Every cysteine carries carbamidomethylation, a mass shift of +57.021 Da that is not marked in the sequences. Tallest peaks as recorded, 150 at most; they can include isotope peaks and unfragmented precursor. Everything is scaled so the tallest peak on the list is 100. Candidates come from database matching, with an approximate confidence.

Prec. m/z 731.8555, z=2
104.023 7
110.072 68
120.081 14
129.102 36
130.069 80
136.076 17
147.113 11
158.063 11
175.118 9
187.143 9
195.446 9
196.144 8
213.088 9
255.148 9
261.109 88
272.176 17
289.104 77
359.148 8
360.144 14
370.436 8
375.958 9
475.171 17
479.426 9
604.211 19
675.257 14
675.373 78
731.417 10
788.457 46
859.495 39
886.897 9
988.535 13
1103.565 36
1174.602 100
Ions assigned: [(175.12, "y1 +R"), (675.37, "y7"), (788.46, "y8 +L"), (859.50, "y9 +A"), (988.54, "y10 +E"), (1103.57, "y11 +D"), (1174.60, "y12 +A"), (158.06, "b1 +(+26)-M"), (289.10, "b2 +M"), (360.14, "b3 +A"), (475.17, "b4 +D"), (604.21, "b5 +E"), (675.26, "b6 +A"), (130.07, "a1"), (261.11, "a2")]
Sequence: (+26)-MMADEALGSGLVSR
ID confidence: 0.85
Also possible: anything else, 0.15
Mods: an acetaldehyde adduct on the N-terminus
Monoisotopic mass: 1461.6956 Da
Precursor mass error: +0.6 ppm
Explained intensity: 71%
Bonds covered: 8 of 13
Protein: Delta(3,5)-Delta(2,4)-dienoyl-CoA isomerase, mitochondrial (ECH1, Q13011)
Species: Homo sapiens
Measured neutral mass: 1461.696 Da

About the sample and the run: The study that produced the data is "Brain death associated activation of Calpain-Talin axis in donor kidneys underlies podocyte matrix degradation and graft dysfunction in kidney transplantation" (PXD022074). This sample is of Homo sapiens origin. The sample: run type: fraction series; material: kidney cortex biopsy, pooled; fraction: gel slice 17. The enzyme used for digestion was trypsin. Measurements were performed with Q Exactive HF as the instrument.